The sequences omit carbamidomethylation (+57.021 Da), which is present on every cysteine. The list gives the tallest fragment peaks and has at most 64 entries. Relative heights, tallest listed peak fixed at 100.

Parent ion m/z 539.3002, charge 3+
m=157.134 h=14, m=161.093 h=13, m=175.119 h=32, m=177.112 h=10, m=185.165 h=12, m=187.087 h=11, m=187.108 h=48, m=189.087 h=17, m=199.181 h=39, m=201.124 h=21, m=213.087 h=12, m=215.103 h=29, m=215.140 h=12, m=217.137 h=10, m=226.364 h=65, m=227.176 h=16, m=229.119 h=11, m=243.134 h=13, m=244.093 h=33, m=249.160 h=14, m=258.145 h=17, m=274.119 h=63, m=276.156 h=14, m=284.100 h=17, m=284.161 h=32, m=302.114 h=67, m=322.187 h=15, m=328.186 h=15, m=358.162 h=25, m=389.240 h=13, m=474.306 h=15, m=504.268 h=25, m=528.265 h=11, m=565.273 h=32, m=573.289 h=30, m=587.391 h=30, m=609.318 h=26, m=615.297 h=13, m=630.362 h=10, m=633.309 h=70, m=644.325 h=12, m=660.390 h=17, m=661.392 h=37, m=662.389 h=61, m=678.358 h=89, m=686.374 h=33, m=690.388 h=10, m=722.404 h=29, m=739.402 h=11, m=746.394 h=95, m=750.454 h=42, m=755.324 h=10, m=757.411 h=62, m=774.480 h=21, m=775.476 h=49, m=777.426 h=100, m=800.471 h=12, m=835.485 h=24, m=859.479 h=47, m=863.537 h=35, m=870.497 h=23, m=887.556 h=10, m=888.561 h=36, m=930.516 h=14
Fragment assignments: 258.15 (y2-H2O) | 276.16 (y2) | 358.16 (internal LED) | 389.24 (y3) | 504.27 (y4) | 573.29 (b5) | 615.30 (y5-H2O) | 633.31 (y5) | 686.37 (b6) | 739.40 (b7-H2O) | 746.39 (y6) | 757.41 (b7) | 859.48 (y7) | 870.50 (b8) | 930.52 (y8)
ID: TKLDDLALLEDLEK
Conf.: 99%
Mods: none; Calculated mass: 1614.8716 Da; Error: +4.4 ppm; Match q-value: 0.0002; Species: Homo sapiens; Neutral mass: 1614.879 Da; Order not shown by the fragments: T1-D5, E13-K14

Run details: The sample was prepared from Homo sapiens. The sample: strain: MCF7; material: cells; extract: pan-14-3-3 immunoprecipitation. Protein cleavage by trypsin. Spectra were acquired by HCD fragmentation; the instrument was Orbitrap Exploris 480.